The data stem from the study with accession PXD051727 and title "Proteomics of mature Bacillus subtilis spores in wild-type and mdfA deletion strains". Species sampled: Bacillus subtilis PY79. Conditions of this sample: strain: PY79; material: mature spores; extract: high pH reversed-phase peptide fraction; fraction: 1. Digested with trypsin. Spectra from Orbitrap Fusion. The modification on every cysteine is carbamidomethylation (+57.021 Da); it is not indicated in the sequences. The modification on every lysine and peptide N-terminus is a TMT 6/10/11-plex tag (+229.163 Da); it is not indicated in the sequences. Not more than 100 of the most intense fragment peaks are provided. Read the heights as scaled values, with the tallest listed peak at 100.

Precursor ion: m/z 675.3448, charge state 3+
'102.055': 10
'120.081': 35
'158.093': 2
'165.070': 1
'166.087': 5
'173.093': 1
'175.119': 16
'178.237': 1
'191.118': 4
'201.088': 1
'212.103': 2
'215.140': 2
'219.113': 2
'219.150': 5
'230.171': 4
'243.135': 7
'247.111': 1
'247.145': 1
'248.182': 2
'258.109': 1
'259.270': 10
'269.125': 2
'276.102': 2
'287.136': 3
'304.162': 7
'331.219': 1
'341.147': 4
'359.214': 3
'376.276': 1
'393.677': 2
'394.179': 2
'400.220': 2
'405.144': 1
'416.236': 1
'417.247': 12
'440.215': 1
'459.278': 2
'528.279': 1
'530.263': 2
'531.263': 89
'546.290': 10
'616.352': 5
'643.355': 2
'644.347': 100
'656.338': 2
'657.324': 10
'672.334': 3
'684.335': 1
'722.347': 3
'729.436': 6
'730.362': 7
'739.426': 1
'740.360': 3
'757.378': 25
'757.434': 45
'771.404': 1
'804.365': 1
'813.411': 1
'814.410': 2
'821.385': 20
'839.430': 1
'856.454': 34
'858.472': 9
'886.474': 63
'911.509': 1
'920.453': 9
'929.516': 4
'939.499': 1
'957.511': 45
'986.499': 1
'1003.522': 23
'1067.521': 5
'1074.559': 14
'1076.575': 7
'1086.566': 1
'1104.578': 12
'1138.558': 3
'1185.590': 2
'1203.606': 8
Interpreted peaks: 175.119 is y1 +R; 304.162 is y2 +E; 417.247 is y3 +I; 546.290 is y4 +E; 821.385 is y6 +M(ox)Q; 920.453 is y7 +V; 1067.521 is y8 +F; 1138.558 is y9 +A; 359.214 is b1 +E; 416.236 is b2 +G; 531.263 is b3 +D; 644.347 is b4 +I; 757.434 is b5 +L; 886.474 is b6 +E; 957.511 is b7 +A; 1104.578 is b8 +F; 158.093 is y1-17; 287.136 is y2-17; 400.220 is y3-17; 528.279 is y4-18; 656.338 is y5-18; 657.324 is y5-17; 804.365 is y6-17; 856.454 is y7-64; 1003.522 is y8-64; 1074.559 is y9-64; 1203.606 is y10-64; 739.426 is b5-18; 939.499 is b7-18; 1086.566 is b8-18; 331.219 is a1; 616.352 is a4; 729.436 is a5; 929.516 is a7; 173.093 is int EA-28; 191.118 is int AF-28; 201.088 is int EA; 215.140 is int LE-28; 219.113 is int AF; 219.150 is int FV-28; 243.135 is int LE; 247.111 is int VM(ox); 247.145 is int FV; 258.109 is int QE; 276.102 is int M(ox)Q; 394.179 is int FVM(ox); 405.144 is int M(ox)QE; 102.055 is immonium E; 120.081 is immonium F; 230.171 is whole tag
Rank 1: EGDILEAFVM(ox)QEIER (secure, 99%)
Formula: C85[13C]4H143N20[15N]O30S
Calculated monoisotopic mass: 2023.0135 Da
Cleavages seen: 13 of 14
Observed mass: 2023.013 Da